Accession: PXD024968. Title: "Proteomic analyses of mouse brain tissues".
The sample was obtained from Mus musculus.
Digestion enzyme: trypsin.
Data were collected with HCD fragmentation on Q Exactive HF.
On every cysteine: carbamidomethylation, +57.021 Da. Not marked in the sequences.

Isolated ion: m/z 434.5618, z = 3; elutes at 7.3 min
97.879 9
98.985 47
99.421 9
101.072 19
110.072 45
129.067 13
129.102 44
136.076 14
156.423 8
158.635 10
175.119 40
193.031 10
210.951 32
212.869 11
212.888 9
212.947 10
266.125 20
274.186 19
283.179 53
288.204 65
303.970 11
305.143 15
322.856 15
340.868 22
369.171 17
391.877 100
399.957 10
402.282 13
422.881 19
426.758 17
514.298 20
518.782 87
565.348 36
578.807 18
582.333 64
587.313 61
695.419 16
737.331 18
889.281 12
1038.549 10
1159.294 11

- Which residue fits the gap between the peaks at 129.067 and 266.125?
  The gap amounts to 137.058; the matching residue is histidine (H) at residue mass 137.059.

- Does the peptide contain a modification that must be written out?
  No.

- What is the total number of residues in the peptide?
  Residues: 11.

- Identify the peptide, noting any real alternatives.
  {"GAHAREDYKVR": "99%"}

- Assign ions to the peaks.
  101.072 = a_2 | 110.072 = Imm-H | 129.067 = b_2 | 136.076 = Imm-Y | 175.119 = y_1 | 266.125 = b_3 | 274.186 = y_2 | 283.179 = y_4++ | 369.171 = b_7++ | 391.877 = y_9+++ | 402.282 = y_3 | 518.782 = y_8++ | 565.348 = y_4 | 578.807 = y_9-NH3++ | 587.313 = y_9++ | 737.331 = b_7